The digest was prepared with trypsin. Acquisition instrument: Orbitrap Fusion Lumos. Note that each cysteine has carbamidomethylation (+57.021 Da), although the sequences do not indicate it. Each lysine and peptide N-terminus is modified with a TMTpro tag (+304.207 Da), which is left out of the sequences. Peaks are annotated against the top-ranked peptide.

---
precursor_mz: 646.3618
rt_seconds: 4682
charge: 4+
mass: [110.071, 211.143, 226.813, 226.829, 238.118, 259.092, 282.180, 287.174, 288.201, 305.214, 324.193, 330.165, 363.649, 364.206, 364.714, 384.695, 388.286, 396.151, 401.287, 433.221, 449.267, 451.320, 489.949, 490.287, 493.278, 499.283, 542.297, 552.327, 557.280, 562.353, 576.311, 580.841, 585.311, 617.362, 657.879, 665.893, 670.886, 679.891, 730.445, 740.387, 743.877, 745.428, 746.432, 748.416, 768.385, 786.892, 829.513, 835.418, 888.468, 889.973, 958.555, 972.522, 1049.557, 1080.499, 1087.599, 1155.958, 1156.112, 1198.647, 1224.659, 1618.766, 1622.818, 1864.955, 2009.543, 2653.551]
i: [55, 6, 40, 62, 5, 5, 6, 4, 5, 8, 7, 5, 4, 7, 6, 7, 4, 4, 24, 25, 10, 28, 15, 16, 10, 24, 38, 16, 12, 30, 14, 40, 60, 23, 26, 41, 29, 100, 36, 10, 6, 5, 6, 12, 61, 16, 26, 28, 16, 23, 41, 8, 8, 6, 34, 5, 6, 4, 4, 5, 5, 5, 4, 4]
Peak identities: 288.201: y2+ +IR, 401.287: y3+ +L, 617.362: y5+ +TD, 730.445: y6+ +I, 829.513: y7+ +V, 958.555: y8+ +E, 1087.599: y9+ +E, 1224.659: y10+ +H, 740.387: y13++ +GPT, 324.193: b3++ +GER, 552.327: b7++, 580.841: b8++ +G, 679.891: b10++ +PT, 748.416: b11++ +H, 499.283: b11+++, 542.297: b12+++ +E, 585.311: b13+++ +E, 364.206: b4-NH3++, 670.886: b10-H2O++, 259.092: int(EE), 330.165: int(ITD), 396.151: int(HEE), 110.071: imm H, 305.214: whole tag
Leading candidate: GERPFVLGPTHEEVITDLIR (very high, 99%)
PTMs: only the fixed ones | Molecular formula: C110[13C]7H189N29[15N]2O34 | Cleavages seen: 11 of 19 | Residues whose order the peaks leave open: G1-R3, P4-L7, P9-T10, T16-D17, I19-R20